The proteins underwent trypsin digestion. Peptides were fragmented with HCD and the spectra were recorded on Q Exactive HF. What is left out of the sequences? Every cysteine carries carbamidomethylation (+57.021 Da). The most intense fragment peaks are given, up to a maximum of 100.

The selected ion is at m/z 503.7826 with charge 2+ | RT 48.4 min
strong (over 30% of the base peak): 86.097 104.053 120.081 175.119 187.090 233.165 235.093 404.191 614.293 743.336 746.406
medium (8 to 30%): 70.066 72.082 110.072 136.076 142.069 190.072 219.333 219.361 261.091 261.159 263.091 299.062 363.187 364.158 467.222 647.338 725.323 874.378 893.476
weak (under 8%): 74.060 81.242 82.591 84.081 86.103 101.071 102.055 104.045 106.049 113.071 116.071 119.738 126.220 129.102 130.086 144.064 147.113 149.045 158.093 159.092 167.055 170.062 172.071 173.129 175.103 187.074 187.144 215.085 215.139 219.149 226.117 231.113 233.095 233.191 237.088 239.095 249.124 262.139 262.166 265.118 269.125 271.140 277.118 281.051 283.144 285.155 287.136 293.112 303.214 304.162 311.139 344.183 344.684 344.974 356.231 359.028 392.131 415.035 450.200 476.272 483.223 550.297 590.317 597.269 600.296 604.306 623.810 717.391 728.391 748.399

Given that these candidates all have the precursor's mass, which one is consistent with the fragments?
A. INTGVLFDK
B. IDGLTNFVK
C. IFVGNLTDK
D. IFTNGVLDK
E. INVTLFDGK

IFVGNLTDK, listed as C.

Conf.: high, 99%
Marked peaks: 72.082 -> imm(V) | 74.060 -> imm(T) | 84.081 -> imm(K-NH3) | 86.097 -> imm(L/I) | 120.081 -> imm(F) | 129.102 -> y1-H2O | 130.086 -> y1-NH3 | 147.113 -> y1 | 233.165 -> a2 | 261.159 -> b2 | 262.139 -> y2 | 271.140 -> internal-VGN | 285.155 -> internal-GNL | 363.187 -> y3 | 476.272 -> y4 | 590.317 -> y5 | 647.338 -> y6 | 728.391 -> b7-NH3 | 746.406 -> y7 | 893.476 -> y8
Probably mixed in: MMEFYER/2 at m/z 503.21, with 175.119 -> y1 | 263.091 -> b2 | 304.162 -> y2 | 392.131 -> b3 | 467.222 -> y3 | 614.293 -> y4 | 743.336 -> y5 | 874.378 -> y6